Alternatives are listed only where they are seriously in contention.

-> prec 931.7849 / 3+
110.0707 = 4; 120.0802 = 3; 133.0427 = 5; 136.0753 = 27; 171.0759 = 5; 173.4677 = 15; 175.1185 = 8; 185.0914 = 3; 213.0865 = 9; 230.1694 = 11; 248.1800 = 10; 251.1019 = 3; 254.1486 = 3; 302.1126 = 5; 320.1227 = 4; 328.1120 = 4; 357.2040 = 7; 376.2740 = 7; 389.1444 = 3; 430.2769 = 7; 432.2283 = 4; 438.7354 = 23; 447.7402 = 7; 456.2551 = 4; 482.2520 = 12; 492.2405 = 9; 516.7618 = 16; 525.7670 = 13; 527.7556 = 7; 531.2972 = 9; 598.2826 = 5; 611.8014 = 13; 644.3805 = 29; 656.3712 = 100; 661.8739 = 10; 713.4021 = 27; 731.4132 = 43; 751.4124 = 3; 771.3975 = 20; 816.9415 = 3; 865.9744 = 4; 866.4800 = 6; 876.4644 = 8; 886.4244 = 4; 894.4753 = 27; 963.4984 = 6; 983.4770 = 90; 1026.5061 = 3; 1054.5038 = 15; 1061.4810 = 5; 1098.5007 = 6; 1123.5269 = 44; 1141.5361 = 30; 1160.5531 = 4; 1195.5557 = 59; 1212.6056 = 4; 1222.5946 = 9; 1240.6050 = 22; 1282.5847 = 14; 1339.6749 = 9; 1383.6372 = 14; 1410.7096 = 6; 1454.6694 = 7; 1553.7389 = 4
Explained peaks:
mz,ion
175.1185,y1 +R
430.2769,y4 +AAL
656.3712,y6 +PE
771.3975,y7 +D
886.4244,y8 +D
983.4770,y9 +P
492.2405,y9++
1098.5007,y10 +D
1195.5557,y11 +P
598.2826,y11++
1282.5847,y12 +S
1383.6372,y13 +T
1454.6694,y14 +A
1553.7389,y15 +V
432.2283,b2 +[TMT6plex]-SD
531.2972,b3 +V
644.3805,b4 +L
731.4132,b5 +S
894.4753,b6 +Y
1054.5038,b7 +C[Carbamidomethyl]
1141.5361,b8 +S
1240.6050,b9 +V
1339.6749,b10 +V
1410.7096,b11 +A
713.4021,b5-H2O
876.4644,b6-H2O
1123.5269,b8-H2O
1222.5946,b9-H2O
866.4800,a6
1026.5061,a7
1212.6056,a9
185.0914,SP internal
213.0865,PD internal
251.1019,SY internal
328.1120,DPD internal
133.0427,immonium C(cam)
136.0753,immonium Y
230.1694,tag ion
Candidate: [TMT6plex]-SDVLSYC[Carbamidomethyl]SVVATSPDPDDPEAALR - 99%
Modified residues: a TMT 6/10/11-plex tag on the N-terminus and carbamidomethylation on C7 | Source protein: Caffeine-induced death protein Cid2 (CTHT_0031540, G0S4M5) | Measured neutral mass: 2792.333 Da | Stretches of unproven order: S1-D2, P19-E20, A21-L23

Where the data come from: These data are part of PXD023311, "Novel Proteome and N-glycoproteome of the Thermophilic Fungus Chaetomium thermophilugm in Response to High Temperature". The sample under study is from Thermochaetoides thermophila. Sample conditions: strain: CGMCC 3.17990; material: mycelium; medium: CCM medium; time: 3 days growth; temperature: 30, 50 and 55 °C mixed in one TMT set; fraction: 6. The protease here was trypsin. The measurements used Q Exactive Plus as the mass spectrometer and HCD for fragmentation.